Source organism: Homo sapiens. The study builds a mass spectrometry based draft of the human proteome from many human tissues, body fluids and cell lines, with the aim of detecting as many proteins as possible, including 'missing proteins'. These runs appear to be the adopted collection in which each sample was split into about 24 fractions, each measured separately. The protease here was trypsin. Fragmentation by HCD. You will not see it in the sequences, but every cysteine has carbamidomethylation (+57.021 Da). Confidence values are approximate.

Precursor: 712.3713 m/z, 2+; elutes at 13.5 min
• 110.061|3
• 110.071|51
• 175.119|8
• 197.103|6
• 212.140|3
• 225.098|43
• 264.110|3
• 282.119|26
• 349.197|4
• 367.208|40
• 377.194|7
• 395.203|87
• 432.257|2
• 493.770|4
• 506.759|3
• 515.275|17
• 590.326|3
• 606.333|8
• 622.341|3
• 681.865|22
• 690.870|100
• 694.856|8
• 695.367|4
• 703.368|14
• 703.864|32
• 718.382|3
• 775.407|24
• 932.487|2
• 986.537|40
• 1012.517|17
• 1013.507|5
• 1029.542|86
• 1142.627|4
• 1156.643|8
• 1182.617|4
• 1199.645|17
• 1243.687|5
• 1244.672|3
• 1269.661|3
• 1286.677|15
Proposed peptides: {"HSGIPR[Deamidated]GQASSAVR": 0.99}
Elemental formula: C58H98N22O20; Mass error: -3.3 ppm; Measured neutral mass: 1422.728 Da; Order not shown by the fragments: A9-S10, S11-V13
Fragment assignments: y(1) 175.119, y(4) 432.257, y(6) 590.326, y(7) 718.382, y(8) 775.407, y(9) 932.487, y(10) 1029.542, y(10)^2 515.275, y(11) 1142.627, y(12) 1199.645, y(13) 1286.677, b(2) 225.098, b(3) 282.119, b(4) 395.203, y(10)-NH3 1012.517, y(10)-NH3^2 506.759, y(12)-NH3 1182.617, y(13)-NH3 1269.661, b(3)-H2O 264.110, b(4)-H2O 377.194, a(2) 197.103, a(4) 367.208, parent-H2O^2 703.368, parent-NH3^2 703.864, immonium H 110.071